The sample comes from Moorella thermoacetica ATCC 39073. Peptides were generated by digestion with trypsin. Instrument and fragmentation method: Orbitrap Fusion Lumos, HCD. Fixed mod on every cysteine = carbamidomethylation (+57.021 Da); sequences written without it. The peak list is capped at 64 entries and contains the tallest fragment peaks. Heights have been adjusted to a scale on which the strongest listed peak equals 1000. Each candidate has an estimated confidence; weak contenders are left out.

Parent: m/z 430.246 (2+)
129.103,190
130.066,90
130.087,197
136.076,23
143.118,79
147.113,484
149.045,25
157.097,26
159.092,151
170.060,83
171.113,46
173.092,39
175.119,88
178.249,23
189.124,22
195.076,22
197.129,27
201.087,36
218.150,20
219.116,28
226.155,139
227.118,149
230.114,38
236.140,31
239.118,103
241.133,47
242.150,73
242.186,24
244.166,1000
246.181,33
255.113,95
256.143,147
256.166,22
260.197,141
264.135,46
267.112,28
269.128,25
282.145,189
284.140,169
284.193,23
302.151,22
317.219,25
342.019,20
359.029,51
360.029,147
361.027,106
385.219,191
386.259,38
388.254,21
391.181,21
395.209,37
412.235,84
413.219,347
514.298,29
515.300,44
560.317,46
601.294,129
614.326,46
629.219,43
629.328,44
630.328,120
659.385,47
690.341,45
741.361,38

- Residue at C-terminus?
  Lysine [K].

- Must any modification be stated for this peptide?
  Nope.

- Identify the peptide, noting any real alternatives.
  VAATQEIK [85%]

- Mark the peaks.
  {"147.11": "y1", "260.20": "y2", "171.11": "b2", "242.15": "b3", "129.10": "y1-H2O", "130.09": "y1-NH3", "242.19": "y2-H2O", "143.12": "a2"}

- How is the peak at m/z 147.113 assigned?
  m/z 147.113, ion y1, the last residue (K), charge 1+.

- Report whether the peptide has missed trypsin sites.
  Count: 0.